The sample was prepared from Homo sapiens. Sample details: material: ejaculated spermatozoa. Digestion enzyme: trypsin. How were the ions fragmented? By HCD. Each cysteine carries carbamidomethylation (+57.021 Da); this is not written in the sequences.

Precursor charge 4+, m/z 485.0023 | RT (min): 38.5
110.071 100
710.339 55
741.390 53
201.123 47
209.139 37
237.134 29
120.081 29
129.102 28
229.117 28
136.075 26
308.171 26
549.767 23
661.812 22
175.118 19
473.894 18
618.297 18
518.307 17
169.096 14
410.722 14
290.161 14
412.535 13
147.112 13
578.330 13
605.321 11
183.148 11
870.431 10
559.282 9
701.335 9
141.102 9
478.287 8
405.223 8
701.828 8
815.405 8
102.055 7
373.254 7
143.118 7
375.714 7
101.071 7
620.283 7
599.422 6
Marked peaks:
mz,ion
175.118,y1
478.287,y3
410.722,y6++
549.767,y8++
618.297,y9++
412.535,y9+++
661.812,y10++
710.339,y11++
473.894,y11+++
815.405,y13++
237.134,b2
308.171,b3
405.223,b4
518.307,b5
701.335,y11-H2O++
701.828,y11-NH3++
290.161,b3-H2O
209.139,a2
141.102,internal-AP-CO
169.096,internal-AP
101.071,imm. Q
110.071,imm. H
120.081,imm. F
136.075,imm. Y
Sequences that fit:
* HVAPIPSHYDVQDRFR	99%
Mods: none
Share of listed intensity explained: 67%
Bond coverage: 10 of 15
Organism: Homo sapiens
Precursor neutral mass: 1935.980 Da
Residues the ladder does not order: H1-V2, Y9-D10, V11-D13, R14-F15